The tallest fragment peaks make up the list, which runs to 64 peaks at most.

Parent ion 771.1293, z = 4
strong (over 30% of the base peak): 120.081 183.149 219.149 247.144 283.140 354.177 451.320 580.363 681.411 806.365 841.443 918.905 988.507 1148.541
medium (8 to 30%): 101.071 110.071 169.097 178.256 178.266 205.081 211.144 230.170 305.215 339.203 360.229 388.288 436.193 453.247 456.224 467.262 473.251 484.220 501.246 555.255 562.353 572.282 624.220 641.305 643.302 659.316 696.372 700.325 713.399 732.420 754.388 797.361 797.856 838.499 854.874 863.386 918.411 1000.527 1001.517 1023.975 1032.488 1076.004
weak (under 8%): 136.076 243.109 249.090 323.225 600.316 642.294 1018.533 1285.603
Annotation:
m/z 451.32: y1
m/z 580.36: y2
m/z 681.41: y3
m/z 841.44: y4
m/z 988.51: y5
m/z 1148.54: y6
m/z 1285.60: y7
m/z 643.30: y7++
m/z 700.33: y8++
m/z 806.37: y10++
m/z 863.39: y11++
m/z 1032.49: y14++
m/z 1076.00: y15++
m/z 247.14: b2
m/z 360.23: b3
m/z 713.40: b7
m/z 1018.53: b10
m/z 562.35: y2-H2O
m/z 797.36: y10-H2O++
m/z 797.86: y10-NH3++
m/z 854.87: y11-NH3++
m/z 918.41: y12-H2O++
m/z 918.91: y12-NH3++
m/z 1023.98: y14-NH3++
m/z 696.37: b7-NH3
m/z 1000.53: b10-H2O
m/z 1001.52: b10-NH3
m/z 219.15: a2
m/z 169.10: int PA
m/z 183.15: int LP-CO
m/z 211.14: int LP
m/z 243.11: int QN
m/z 283.14: int PAN
m/z 339.20: int PLQ
m/z 354.18: int PANA
m/z 453.25: int PLQN
m/z 501.25: int PANAF
m/z 572.28: int PANAFA
m/z 624.22: int PDNHC[+57.0215]
m/z 101.07: imm. Q
m/z 110.07: imm. H
m/z 120.08: imm. F
m/z 305.22: tag ion
Putative IDs:
* FVLPANAFASPLQNPDNHC[+57.0215]FC[+57.0215]TEK[+304.2071] [0.99]
Mods: carbamidomethylation on C19, carbamidomethylation on C21 and a TMTpro tag on K24
Monoisotopic mass: 3080.4809 Da
Precursor mass error: +2.3 ppm
Share of listed intensity explained: 83%
Bonds covered: 15 of 23
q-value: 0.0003
Protein match: Platelet glycoprotein 4 (Cd36, Q08857)
Precursor neutral mass: 3080.488 Da
Order taken from the database: F1-V2, P4-A7, F8-A9, P11-Q13, P15-D16

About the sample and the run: The material is from Mus musculus. Sample conditions: material: heart. The proteins underwent trypsin digestion. MS/MS on Orbitrap Fusion Lumos, fragmentation by HCD.